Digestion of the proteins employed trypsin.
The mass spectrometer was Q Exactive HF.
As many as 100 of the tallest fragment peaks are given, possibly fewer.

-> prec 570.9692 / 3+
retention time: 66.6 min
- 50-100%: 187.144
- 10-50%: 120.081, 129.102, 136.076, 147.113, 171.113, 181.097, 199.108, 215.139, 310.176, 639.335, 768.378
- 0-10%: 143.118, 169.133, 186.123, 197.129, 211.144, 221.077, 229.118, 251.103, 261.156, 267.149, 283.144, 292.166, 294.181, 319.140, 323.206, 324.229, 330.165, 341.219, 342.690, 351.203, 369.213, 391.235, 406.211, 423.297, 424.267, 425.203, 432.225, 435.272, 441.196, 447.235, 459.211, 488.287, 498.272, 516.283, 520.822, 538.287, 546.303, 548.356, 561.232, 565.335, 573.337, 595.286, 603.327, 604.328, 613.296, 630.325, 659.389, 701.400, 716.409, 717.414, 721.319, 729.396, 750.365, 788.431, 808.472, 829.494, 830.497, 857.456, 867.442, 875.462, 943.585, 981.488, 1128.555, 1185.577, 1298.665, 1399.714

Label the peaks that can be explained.
y(1) +K (147.11), y(2) +Y (310.18), y(4) +VE (538.29), y(5) +T (639.34), y(6) +E (768.38), y(7) +V (867.44), y(8) +N (981.49), y(9) +F (1128.56), y(10) +G (1185.58), y(11) +I (1298.67), y(12) +T (1399.71), b(2) +TI (215.14), y(1)-H2O (129.10), y(2)-H2O (292.17), y(6)-H2O (750.37), b(2)-H2O (197.13), b(3)-H2O (294.18), b(6)-H2O (565.34), a(2) (187.14), int IG-CO (143.12), int IG (171.11), int PT-H2O (181.10), int PT (199.11), int IP (211.14), int VE (229.12), int GFN (319.14), int VET (330.17), int PTIG (369.21), int IGFN (432.23), int ETVE (459.21), int PTIGF (516.28), int PTIGFN (630.33), imm F (120.08), imm Y (136.08)

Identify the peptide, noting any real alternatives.
TIPTIGFNVETVEYK
Certainty: 0.99
Competing matches: none